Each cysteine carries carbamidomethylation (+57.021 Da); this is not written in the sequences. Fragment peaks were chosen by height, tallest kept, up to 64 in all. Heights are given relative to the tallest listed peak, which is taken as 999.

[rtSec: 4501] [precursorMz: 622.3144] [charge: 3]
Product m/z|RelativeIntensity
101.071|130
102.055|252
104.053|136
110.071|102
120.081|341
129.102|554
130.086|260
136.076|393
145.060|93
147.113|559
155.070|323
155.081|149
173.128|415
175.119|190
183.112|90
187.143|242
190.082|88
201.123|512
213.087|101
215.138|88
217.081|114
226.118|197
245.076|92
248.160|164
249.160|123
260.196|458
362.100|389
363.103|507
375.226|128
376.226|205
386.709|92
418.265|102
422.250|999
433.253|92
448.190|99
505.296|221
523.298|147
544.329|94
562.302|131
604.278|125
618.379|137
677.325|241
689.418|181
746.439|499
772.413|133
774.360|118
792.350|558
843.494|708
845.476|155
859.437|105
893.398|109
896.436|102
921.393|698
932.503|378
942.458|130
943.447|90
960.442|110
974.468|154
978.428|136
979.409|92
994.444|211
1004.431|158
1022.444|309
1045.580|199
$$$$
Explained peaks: y(1) +K 147.113; y(2) +T 248.160; y(4) +GL 418.265; y(5) +S 505.296; y(6) +L 618.379; y(7) +A 689.418; y(8) +G 746.439; y(9) +P 843.494; y(9) 2+ 422.250; b(3) +RLY 433.253; b(4) +E 562.302; b(5) +D 677.325; b(6) +D 792.350; b(7) +E 921.393; b(8) +T 1022.444; y(1)-H2O 129.102; y(1)-NH3 130.086; y(4)-NH3 2+ 201.123; b(8)-H2O 1004.431; a(7) 893.398; a(8) 994.444; int(SG) 145.060; int(PG) 155.081; int(LT-CO) 187.143; int(LT) 215.138; int(ED-CO) 217.081; int(PGA) 226.118; int(ED) 245.076; Imm-E 102.055; Imm-Y 136.076
Ranking: {"RLYEDDETPGALSGLTK": "very high"}
PTMs: none; Formula: C80H129N21O30; Precursor mass error: -0.0 ppm; Cleavages seen: 13 of 16; Protein's organism: Homo sapiens; Observed mass: 1863.921 Da; Order not shown by the fragments: R1-Y3, G14-L15

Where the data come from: The sample was taken from Homo sapiens. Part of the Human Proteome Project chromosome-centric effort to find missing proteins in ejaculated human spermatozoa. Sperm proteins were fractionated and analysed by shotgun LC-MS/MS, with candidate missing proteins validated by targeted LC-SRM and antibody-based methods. Recorded for this sample: material: ejaculated spermatozoa. Fragmentation = HCD.